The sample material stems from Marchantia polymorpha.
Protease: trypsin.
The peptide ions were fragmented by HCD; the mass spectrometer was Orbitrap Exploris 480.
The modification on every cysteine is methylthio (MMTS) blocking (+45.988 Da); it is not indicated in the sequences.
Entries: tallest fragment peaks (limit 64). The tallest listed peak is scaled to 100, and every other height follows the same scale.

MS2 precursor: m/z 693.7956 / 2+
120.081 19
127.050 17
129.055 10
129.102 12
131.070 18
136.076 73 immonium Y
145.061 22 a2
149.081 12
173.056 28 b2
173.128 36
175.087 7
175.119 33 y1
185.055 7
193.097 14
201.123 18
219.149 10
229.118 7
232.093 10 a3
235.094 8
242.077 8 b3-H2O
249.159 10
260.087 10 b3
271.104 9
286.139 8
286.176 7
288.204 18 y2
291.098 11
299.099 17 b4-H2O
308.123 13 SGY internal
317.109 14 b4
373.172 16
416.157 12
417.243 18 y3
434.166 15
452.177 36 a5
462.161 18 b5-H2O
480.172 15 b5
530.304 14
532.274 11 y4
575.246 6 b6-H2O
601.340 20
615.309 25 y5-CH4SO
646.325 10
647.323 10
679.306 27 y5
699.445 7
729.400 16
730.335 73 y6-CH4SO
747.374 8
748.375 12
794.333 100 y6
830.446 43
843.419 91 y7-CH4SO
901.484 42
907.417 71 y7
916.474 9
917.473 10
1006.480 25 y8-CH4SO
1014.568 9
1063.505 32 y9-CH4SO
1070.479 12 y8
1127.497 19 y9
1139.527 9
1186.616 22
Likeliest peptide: N[+0.9840]GSGYIDM[+15.9949]DELR, confident
PTMs: deamidation on N1 and oxidation on M8; Chemical formula: C56H87N15O24S; Error: -0.2 ppm; Protein: non-specific serine/threonine protein kinase (AXG93_3052s1160, A0A176WKW2); Observed mass: 1385.577 Da